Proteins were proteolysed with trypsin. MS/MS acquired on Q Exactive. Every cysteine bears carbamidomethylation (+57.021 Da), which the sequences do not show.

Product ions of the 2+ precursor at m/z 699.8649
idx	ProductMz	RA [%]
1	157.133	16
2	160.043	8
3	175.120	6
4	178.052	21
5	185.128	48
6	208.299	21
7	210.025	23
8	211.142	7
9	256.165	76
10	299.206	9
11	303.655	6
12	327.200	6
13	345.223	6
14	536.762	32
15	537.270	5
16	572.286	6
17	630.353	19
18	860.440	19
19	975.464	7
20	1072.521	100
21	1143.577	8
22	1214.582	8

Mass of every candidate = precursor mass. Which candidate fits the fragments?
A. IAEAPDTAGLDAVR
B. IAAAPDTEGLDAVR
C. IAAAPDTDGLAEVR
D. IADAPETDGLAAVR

Choose B, IAAAPDTEGLDAVR. How many b and y ions does each candidate match? 5 for A, 13 for B, 11 for C and 4 for D.

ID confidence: very high
Explained peaks: 175.120 (y(1)), 345.223 (y(3)), 630.353 (y(6)), 860.440 (y(8)), 975.464 (y(9)), 1072.521 (y(10)), 536.762 (y(10)++), 1143.577 (y(11)), 572.286 (y(11)++), 1214.582 (y(12)), 185.128 (b(2)), 256.165 (b(3)), 327.200 (b(4)), 157.133 (a(2)), 299.206 (a(4))